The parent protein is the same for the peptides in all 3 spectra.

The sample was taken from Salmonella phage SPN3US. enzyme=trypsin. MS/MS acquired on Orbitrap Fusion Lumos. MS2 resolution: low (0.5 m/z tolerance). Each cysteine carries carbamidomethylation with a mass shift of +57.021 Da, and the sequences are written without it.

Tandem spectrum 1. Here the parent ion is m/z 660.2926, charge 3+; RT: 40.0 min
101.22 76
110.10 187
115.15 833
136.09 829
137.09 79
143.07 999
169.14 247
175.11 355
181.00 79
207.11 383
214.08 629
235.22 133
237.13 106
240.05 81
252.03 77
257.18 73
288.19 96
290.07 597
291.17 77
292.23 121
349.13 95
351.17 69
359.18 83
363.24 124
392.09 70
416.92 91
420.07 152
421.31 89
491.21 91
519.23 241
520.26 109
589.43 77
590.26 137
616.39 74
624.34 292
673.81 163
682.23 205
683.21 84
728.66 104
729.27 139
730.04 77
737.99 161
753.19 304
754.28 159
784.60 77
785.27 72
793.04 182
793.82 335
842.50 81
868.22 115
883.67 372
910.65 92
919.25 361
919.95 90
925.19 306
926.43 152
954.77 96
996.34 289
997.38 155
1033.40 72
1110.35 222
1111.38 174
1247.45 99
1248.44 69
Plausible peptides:
1. AAAYQQVHNAGDAYNDDR (0.99)
Assigned peaks:
  175.11 y1
  290.07 y2
  519.23 y4
  682.23 y5
  753.19 y6
  868.22 y7
  925.19 y8
  996.34 y9
  1110.35 y10
  1247.45 y11
  624.34 y11(2+)
  673.81 y12(2+)
  737.99 y13(2+)
  883.67 y15(2+)
  589.43 y15(3+)
  919.25 y16(2+)
  954.77 y17(2+)
  143.07 b2
  214.08 b3
  793.04 y14-H2O(2+)
  359.18 b4-H2O
  115.15 a2
  349.13 a4
  729.27 y13-NH3(2+) or y13-H2O(2+)
  110.10 H immonium
  136.09 Y immonium
  520.26 y4 isotope
  683.21 y5 isotope
  754.28 y6 isotope
  997.38 y9 isotope
  1248.44 y11 isotope

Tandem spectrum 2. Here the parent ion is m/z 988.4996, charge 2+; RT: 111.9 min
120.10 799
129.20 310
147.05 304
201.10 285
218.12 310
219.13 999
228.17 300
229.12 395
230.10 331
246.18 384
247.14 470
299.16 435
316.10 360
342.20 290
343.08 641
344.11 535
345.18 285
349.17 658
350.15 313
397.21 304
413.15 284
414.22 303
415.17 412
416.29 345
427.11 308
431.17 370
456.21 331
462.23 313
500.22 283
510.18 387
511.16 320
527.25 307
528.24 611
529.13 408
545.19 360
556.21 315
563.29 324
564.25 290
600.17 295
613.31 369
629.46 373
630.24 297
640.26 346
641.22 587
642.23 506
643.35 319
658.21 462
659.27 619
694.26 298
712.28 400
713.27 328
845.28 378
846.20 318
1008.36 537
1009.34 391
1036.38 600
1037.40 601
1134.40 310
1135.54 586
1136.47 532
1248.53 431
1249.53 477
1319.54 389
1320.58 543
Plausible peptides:
1. SDLDNLALVEDVETIMAK (0.99)
Assigned peaks:
  147.05 y1
  218.12 y2
  349.17 y3
  462.23 y4
  563.29 y5
  1134.40 y10
  316.10 b3
  431.17 b4
  545.19 b5
  658.21 b6
  201.10 y2-NH3
  413.15 b4-H2O
  527.25 b5-H2O
  528.24 b5-NH3
  640.26 b6-H2O
  712.28 b7-NH3

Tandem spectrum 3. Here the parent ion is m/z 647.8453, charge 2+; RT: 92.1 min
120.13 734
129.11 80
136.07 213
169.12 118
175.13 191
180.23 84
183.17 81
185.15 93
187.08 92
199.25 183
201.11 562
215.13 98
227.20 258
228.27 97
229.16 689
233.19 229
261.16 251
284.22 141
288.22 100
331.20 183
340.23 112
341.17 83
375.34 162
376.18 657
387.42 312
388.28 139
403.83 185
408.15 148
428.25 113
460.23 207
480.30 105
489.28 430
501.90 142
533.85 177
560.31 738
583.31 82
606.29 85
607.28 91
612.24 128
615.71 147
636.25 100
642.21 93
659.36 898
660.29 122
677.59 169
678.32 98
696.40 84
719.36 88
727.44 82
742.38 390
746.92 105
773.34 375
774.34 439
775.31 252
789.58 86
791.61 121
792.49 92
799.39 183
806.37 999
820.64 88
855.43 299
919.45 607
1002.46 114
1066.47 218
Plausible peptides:
1. DLFLM(ox)VANSLR (0.99)
Assigned peaks:
  175.13 y1
  288.22 y2
  375.34 y3
  560.31 y5
  659.36 y6
  403.83 y7(2+)
  919.45 y8
  460.23 y8(2+)
  1066.47 y9
  533.85 y9(2+)
  229.16 b2
  376.18 b3
  636.25 b5
  201.11 a2
  489.28 y4 or b4
  806.37 y7 or b7
  120.13 F immonium
  660.29 y6 isotope

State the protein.
Uncharacterized protein (SPN3US_0078, G5DEH1).

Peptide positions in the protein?
AAAYQQVHNAGDAYNDDR (70-87), SDLDNLALVEDVETIMAK (340-357), DLFLMVANSLR (460-470).

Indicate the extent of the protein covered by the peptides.
A total of 47 of 558 residues (8%).